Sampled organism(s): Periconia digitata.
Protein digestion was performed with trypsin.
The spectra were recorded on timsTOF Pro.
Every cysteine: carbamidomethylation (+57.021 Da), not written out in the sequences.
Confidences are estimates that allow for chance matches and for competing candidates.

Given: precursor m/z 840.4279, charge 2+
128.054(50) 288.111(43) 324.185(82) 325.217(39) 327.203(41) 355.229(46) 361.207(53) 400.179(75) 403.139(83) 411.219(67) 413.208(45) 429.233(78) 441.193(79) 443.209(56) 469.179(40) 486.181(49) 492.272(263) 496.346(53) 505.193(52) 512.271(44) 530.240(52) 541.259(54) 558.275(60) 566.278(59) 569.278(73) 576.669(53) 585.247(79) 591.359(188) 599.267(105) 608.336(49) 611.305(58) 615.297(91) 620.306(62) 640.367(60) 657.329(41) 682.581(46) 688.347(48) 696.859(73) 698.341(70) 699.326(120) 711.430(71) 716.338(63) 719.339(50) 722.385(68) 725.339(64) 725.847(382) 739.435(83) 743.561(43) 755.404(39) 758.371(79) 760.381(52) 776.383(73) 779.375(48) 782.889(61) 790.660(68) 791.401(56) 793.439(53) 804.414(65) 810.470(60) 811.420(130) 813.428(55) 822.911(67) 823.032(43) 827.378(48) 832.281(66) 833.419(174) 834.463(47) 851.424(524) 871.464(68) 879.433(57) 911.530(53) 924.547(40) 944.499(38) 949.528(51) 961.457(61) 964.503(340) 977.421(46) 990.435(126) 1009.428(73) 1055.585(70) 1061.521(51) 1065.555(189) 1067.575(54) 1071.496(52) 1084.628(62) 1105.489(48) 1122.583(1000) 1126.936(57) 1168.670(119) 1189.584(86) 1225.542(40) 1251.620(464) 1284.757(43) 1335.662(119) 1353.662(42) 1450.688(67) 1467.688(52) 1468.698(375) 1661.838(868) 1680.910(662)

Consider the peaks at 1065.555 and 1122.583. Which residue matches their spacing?
A residue mass of 57.021, that of glycine (G), matches the observed gap of 57.028.

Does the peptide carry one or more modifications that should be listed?
None.

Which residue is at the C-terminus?
K (lysine).

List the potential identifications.
VIDTEGTLEMVFTPK - very high

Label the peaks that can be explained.
327.20: y3-H2O | 411.22: b4-H2O | 429.23: b4 | 492.27: y4 | 558.28: b5 | 591.36: y5 | 615.30: b6 | 688.35: a7 | 698.34: b7-H2O | 716.34: b7 | 722.39: y6 | 725.34: y13-H2O++ | 725.85: y13-NH3++ | 811.42: b8-H2O | 833.42: y7-H2O | 851.42: y7 | 964.50: y8 | 1065.56: y9 | 1071.50: b10-H2O | 1122.58: y10 | 1251.62: y11 | 1335.66: b12 | 1450.69: y13-NH3 | 1467.69: y13
Probably co-isolated: QDGVLLLALTNEPAAR [z=2] - 400.18: b4 | 657.33: y6 | 758.37: y7 | 810.47: b8